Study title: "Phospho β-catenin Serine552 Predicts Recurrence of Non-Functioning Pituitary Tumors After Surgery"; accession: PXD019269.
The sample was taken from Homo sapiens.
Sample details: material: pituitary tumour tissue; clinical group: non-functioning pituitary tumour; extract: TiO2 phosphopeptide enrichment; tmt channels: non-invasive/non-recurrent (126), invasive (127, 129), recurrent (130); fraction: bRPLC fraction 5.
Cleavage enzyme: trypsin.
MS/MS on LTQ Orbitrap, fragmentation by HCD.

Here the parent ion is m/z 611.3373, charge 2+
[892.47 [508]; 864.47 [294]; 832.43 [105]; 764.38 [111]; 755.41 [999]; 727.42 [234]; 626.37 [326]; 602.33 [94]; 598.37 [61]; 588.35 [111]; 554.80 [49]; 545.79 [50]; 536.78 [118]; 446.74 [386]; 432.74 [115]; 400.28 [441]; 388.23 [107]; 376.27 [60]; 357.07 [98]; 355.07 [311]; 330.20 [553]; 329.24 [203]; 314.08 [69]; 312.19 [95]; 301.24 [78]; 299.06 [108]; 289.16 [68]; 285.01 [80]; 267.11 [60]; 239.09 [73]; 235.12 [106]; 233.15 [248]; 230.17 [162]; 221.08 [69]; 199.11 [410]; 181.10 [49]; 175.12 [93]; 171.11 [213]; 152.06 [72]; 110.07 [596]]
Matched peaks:
immonium H	110.07
internal-PT-CO	171.11
internal-PT-H2O	181.10
internal-PT	199.11
intact tag	230.17
y2	233.15
internal-HP	235.12
internal-EH	267.11
a1	301.24
y3-H2O	312.19
b1	329.24
y3	330.20
b2	400.28
b6++	446.74
b8-H2O++	536.78
b8++	545.79
a4	598.37
precursor-H2O++	602.33
b4	626.37
a5	727.42
b5	755.41
a6	864.47
b6	892.47
Peptide call: (tmt)-VAPEEHPTL
Confidence in the match: 99%
Modifications: a TMT 6/10/11-plex tag on the N-terminus; Calculated mass: 1220.6604 Da; Error: -0.3 ppm; Matched intensity: 79%; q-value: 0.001; Observed mass: 1220.660 Da; Specificity: one end was not made by the enzyme